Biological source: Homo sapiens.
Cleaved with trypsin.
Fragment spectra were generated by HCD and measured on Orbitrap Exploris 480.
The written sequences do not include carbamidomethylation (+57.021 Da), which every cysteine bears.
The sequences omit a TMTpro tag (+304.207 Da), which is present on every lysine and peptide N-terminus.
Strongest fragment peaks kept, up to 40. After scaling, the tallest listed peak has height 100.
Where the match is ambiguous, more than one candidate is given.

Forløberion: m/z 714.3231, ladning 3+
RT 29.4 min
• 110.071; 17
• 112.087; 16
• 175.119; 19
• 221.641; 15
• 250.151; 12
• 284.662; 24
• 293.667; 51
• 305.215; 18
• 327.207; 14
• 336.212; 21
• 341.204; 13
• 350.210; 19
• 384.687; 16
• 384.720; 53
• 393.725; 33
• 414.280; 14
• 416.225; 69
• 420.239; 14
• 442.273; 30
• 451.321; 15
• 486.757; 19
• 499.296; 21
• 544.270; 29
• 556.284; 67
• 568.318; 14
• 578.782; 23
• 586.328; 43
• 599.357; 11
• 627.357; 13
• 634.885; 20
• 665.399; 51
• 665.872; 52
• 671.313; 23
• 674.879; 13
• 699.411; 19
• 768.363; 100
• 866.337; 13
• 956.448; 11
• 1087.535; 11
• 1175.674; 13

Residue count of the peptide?
Its length is 18 residues.

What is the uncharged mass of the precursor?
2139.947 Da, from (m/z − 1.00728) × 3.

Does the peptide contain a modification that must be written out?
Yes, the peptide has phosphorylation on S14.

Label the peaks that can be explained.
175.119 [y1 +R], 416.225 [y4 +PGS], 866.337 [y8], 442.273 [b1 +H], 221.641 [b1^2], 499.296 [b2 +G], 250.151 [b2^2], 586.328 [b3 +S], 293.667 [b3^2], 699.411 [b4 +L], 350.210 [b4^2], 393.725 [b5^2 +S], 486.757 [b7^2 +AD], 1087.535 [b8 +D], 544.270 [b8^2], 556.284 [y6-98], 671.313 [y7-98], 768.363 [y8-98], 384.687 [y8-98^2], 956.448 [y10-98], 568.318 [b3-18], 284.662 [b3-18^2], 341.204 [b4-18^2], 384.720 [b5-18^2], 420.239 [b6-18^2], 578.782 [b9-18^2], 414.280 [a1], 110.071 [immonium H], 112.087 [immonium R-17], 305.215 [whole tag]

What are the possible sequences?
1) HGSLSADDSTPDAS[Phospho]PGSR: confident

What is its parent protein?
C2 calcium-dependent domain-containing protein 4C (C2CD4C, Q8TF44), residues 260 to 277.

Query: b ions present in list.
b1, b2, b3, b4, b5, b7 and b8.

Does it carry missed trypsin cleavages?
It has none.